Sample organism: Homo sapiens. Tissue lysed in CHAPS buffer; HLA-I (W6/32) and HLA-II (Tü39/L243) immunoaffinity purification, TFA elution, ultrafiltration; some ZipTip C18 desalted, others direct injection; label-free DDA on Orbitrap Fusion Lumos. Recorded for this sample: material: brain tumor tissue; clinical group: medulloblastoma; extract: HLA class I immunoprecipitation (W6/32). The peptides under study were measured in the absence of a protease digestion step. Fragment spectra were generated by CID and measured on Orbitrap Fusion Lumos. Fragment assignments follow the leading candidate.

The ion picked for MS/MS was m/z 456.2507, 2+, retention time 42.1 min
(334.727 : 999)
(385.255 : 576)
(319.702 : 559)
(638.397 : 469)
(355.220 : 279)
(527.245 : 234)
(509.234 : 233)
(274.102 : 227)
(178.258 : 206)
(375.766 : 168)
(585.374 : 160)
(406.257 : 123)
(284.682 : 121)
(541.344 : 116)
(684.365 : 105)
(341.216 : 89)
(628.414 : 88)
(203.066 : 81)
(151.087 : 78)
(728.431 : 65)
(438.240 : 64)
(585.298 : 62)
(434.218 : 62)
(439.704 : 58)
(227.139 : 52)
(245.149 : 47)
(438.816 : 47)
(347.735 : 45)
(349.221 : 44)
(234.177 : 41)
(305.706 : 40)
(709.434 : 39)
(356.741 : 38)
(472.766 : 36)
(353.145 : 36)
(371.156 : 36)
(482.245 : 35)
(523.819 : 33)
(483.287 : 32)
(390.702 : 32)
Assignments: 385.255: y3 | 541.344: y5 | 638.397: y6 | 319.702: y6++ | 709.434: y7 | 355.220: y7++ | 203.066: b2 | 274.102: b3 | 371.156: b4 | 527.245: b6 | 390.702: b8++ | 353.145: b4-H2O | 509.234: b6-H2O
Candidate: SDAPGVPRI
Confidence: secure, 99%
Not ruled out: none
Elemental formula: C39H66N12O13; Theoretical neutral mass: 910.4872 Da; Explained intensity: 50%; Backbone bonds with an ion: 5 of 8; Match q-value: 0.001; Precursor neutral mass: 910.487 Da